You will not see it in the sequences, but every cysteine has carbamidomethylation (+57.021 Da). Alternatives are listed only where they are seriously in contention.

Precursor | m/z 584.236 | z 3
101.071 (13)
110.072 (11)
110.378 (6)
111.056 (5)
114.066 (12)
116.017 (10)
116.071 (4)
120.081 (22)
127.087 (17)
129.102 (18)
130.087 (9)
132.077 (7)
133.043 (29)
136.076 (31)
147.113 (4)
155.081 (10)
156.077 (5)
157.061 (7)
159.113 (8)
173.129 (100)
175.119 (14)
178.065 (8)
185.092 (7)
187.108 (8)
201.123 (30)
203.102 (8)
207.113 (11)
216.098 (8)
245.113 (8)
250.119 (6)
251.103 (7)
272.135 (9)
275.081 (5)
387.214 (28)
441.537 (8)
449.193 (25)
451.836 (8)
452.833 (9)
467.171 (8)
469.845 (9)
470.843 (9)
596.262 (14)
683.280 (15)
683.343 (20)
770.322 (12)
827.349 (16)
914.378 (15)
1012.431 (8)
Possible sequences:
#1 TVTTNCCSGSSFCNR - firm
Modified residues: only the fixed ones
Elemental formula: C66H107N23O27S3
Monoisotopic mass: 1749.6869 Da
Intensity explained: 47%
Backbone bonds with an ion: 7 of 14
Source protein: UPAR/Ly6 domain-containing protein (Gm9513, A0ABK0LEM8)
Organism: Rattus norvegicus
Precursor neutral mass: 1749.686 Da
Order not fixed by the main ion series: T1-V2, T3-C7, C13-N14
What each peak is: F immonium = 120.081; C(cam) immonium = 133.043; a2 = 173.129; y1 = 175.119; TT-H2O internal = 185.092; b2 = 201.123; TT internal = 203.102; TN internal = 216.098; y2-NH3 = 272.135; NC internal = 275.081; y3 = 449.193; y4 = 596.262; y6 = 770.322; y7 = 827.349; y8 = 914.378

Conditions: Species: Rattus norvegicus. Digestion protease: trypsin.